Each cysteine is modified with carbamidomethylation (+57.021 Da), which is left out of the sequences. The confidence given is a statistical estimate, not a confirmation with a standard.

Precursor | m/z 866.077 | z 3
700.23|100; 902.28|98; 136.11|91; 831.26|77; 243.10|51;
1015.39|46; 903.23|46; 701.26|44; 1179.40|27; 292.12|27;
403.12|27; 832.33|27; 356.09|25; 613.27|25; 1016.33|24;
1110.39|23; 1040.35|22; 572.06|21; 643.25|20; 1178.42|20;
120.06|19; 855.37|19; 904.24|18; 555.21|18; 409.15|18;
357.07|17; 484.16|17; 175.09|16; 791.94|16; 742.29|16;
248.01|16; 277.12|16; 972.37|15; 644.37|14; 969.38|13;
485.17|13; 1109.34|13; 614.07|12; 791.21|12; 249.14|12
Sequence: NQIQEEINASYQYLAMGAYFSR (99%)
Mods: none; Formula: C115H170N30O37S; Cleavages seen: 17 of 21; Observed mass: 2595.209 Da; Order not shown by the fragments: N1-Q2, S10-Q12, F20-S21
Ions assigned:
* 175.09 = y1
* 409.15 = y3
* 572.06 = y4
* 643.25 = y5
* 700.23 = y6
* 831.26 = y7
* 902.28 = y8
* 1015.39 = y9
* 1178.42 = y10
* 243.10 = b2
* 356.09 = b3
* 484.16 = b4
* 613.27 = b5
* 742.29 = b6
* 855.37 = b7
* 969.38 = b8
* 1040.35 = b9
* 791.21 = b13++
* 1109.34 = b10-H2O
* 1110.39 = b10-NH3
* 120.06 = immonium F
* 136.11 = immonium Y
* 701.26 = y6 iso1
* 832.33 = y7 iso1
* 903.23 = y8 iso1
* 1016.33 = y9 iso1

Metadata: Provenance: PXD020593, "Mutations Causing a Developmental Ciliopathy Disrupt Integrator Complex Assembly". The study covers Drosophila melanogaster and Homo sapiens. The digestion used trypsin. The data come from Orbitrap Fusion. The fragment scans are low resolution (about ±0.5 m/z).